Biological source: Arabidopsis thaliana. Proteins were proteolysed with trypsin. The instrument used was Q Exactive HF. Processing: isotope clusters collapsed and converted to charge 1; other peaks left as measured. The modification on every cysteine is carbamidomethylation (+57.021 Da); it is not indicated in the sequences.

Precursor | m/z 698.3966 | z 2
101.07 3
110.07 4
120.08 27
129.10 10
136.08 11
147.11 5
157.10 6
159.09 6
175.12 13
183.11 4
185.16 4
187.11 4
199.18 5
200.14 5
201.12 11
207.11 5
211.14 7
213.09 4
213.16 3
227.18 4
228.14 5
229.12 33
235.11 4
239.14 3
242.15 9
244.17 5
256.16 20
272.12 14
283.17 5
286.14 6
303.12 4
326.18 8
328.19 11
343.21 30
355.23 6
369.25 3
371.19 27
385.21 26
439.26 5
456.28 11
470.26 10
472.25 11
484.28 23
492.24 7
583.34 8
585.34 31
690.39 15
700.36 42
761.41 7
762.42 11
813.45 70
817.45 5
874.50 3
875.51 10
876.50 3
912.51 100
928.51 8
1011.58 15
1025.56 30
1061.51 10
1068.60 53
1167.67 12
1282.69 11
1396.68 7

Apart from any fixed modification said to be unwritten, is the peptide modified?
None to report.

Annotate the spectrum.
y8 at 912.51; y7 at 813.45; y10 at 1068.60; y6 at 700.36; b2 at 229.12; y5 at 585.34; y3 at 343.21; internal DVGV at 371.19; b4 at 385.21; b5 at 484.28; internal VGV at 256.16; y9 at 1011.58; internal DVG at 272.12; y1 at 175.12; y11 at 1167.67; b3 at 328.19; y4 at 472.25; a5 at 456.28; a2 at 201.12; y12 at 1282.69; internal VG-CO at 129.10; b6 at 583.34; y3-NH3 at 326.18; internal VG at 157.10; internal VGVV at 355.23; internal VI-CO at 185.16; internal VI at 213.16; internal GVVI at 369.25

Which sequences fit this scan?
IDVGVVIDLEPAR, 0.99

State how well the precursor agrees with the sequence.
The calculated m/z is 698.3957, so the error is +1.2 ppm.

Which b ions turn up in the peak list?
b2, b3, b4, b5 and b6.